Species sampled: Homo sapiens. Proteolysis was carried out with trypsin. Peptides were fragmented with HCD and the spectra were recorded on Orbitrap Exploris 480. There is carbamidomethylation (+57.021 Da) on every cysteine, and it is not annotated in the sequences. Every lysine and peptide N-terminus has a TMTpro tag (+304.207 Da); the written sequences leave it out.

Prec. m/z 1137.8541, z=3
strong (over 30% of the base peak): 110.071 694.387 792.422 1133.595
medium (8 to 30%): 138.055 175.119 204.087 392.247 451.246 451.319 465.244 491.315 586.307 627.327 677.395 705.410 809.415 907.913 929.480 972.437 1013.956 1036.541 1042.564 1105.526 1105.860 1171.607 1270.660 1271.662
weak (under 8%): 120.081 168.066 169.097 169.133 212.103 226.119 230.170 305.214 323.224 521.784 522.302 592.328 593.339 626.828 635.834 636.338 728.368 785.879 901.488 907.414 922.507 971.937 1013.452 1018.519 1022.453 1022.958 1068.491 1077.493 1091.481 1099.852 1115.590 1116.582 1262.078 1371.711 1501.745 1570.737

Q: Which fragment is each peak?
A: {"175.119": "y1 +R", "522.302": "y4 +SLF", "593.339": "y5 +A", "694.387": "y6 +T", "809.415": "y7 +D", "922.507": "y8 +I", "1036.541": "y9 +N", "1133.595": "y10 +P", "1371.711": "y12 +TH", "392.247": "b1 +S", "491.315": "b2 +V", "677.395": "b3 +W", "792.422": "b4 +D", "929.480": "b5 +H", "465.244": "b5++", "1042.564": "b6 +I", "521.784": "b6++", "1171.607": "b7 +E", "586.307": "b7++", "1115.590": "y10-H2O", "907.414": "b13-H3PO4++", "971.937": "b14-H3PO4++", "1022.453": "b15-H3PO4++", "901.488": "a5", "212.103": "int PN", "110.071": "immonium H", "120.081": "immonium F", "305.214": "tag ion", "907.913": "b13-H3PO4++ isotope", "972.437": "b14-H3PO4++ isotope", "1022.958": "b15-H3PO4++ isotope"}

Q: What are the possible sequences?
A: SVWDHIEVS(ph)DDEDETHPNIDTASLFR, 99%